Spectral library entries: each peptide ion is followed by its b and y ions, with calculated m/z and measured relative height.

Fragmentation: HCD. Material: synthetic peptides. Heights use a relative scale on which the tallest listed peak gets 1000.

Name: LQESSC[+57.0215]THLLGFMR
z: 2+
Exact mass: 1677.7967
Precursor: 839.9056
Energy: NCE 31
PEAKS
175.119   240 [y1]
242.150   770 [b2]
306.159   140 [y2]
371.193   180 [b3]
437.242   60 [y7²⁺]
453.228   130 [y3]
458.225   30 [b4]
487.766   30 [y8²⁺]
510.249   770 [y4]
567.781   60 [y9²⁺]
611.297   120 [y10²⁺]
623.333   760 [y5]
654.813   330 [y11²⁺]
719.334   350 [y12²⁺]
736.417   530 [y6]
783.364   180 [y13²⁺]
873.476   600 [y7]
943.394   190 [b8]
974.524   450 [y8]
1056.478   150 [b9]
1134.555   410 [y9]
1169.562   120 [b10]
1221.587   460 [y10]
1226.583   20 [b11]
1308.619   690 [y11]
1373.652   30 [b12]
1437.661   1000 [y12]
1504.692   30 [b13]
1565.720   40 [y13]

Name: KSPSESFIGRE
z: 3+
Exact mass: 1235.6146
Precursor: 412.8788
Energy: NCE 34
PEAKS
148.060   100 [y1]
157.097   30 [b3²⁺]
216.134   30 [b2]
237.637   60 [y4²⁺]
304.162   20 [y2]
311.171   10 [y5²⁺]
313.187   10 [b3]
361.183   1000 [y3]
400.219   40 [b4]
474.267   860 [y4]
511.251   50 [y9²⁺]
529.262   80 [b5]
616.294   110 [b6]
621.336   180 [y5]
708.367   90 [y6]
763.362   70 [b7]

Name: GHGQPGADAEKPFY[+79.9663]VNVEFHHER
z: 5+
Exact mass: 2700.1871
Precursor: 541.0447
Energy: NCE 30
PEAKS
175.119   90 [y1]
195.088   140 [b2]
239.114   90 [b5²⁺]
252.109   90 [b3]
267.625   340 [b6²⁺]
289.643   110 [y4²⁺]
303.143   240 [b7²⁺]
304.162   70 [y2]
360.657   40 [b8²⁺]
363.178   130 [y5²⁺]
380.168   630 [b4]
396.175   10 [b9²⁺]
427.699   70 [y6²⁺]
441.220   240 [y3]
477.220   130 [b5]
534.242   440 [b6]
551.912   130 [y12³⁺]
578.279   190 [y4]
583.789   50 [y9²⁺]
594.610   110 [y13³⁺]
605.279   100 [b7]
637.624   20 [y14³⁺]
661.303   210 [y15³⁺]
699.646   460 [y16³⁺]
705.304   80 [y10²⁺]
720.306   40 [b8]
723.325   210 [y17³⁺]
725.348   230 [y5]
742.332   120 [y18³⁺]
768.319   20 [b14²⁺]
774.683   10 [y19³⁺]
827.364   1000 [y12²⁺]
836.376   20 [y21³⁺]
854.390   240 [y6]
891.412   60 [y13²⁺]
953.459   70 [y7]
955.933   10 [y14²⁺]
1067.502   90 [y8]
1166.570   40 [y9]
1409.600   20 [y10]